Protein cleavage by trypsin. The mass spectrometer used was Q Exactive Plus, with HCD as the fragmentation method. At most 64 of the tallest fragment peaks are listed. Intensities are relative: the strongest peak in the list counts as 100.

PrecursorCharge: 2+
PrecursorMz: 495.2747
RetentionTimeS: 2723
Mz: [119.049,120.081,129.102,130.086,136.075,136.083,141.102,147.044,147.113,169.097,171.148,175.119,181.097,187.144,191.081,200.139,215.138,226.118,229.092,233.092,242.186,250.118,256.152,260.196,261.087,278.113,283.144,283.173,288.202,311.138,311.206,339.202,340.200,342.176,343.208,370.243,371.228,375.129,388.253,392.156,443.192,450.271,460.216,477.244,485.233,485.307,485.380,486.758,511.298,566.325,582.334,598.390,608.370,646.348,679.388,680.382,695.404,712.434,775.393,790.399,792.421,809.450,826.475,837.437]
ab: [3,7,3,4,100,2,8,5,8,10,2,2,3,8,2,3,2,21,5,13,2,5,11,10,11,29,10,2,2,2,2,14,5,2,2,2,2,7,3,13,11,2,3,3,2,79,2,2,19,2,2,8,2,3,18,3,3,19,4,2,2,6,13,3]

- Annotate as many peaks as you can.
  147.113,y1 +K
260.196,y2 +I
388.253,y3 +Q
485.307,y4 +P
598.390,y5 +I
712.434,y6 +N
826.475,y7 +N
278.113,b2 +YN
392.156,b3 +N
129.102,y1-H2O
130.086,y1-NH3
242.186,y2-H2O
370.243,y3-H2O
371.228,y3-NH3
695.404,y6-NH3
809.450,y7-NH3
261.087,b2-NH3
375.129,b3-NH3
250.118,a2
486.758,precursor-NH3++
226.118,int PQ
229.092,int NN
339.202,int IPQ
342.176,int NNI
136.075,immonium Y

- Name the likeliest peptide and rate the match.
  1. YNNIPQIK (confidence 0.99)
Probable second peptide in the scan: YFPAPAPAR (2+), giving y1 175.119, b2 311.138, y3 343.208, y5 511.298, y6 582.334, y7 679.388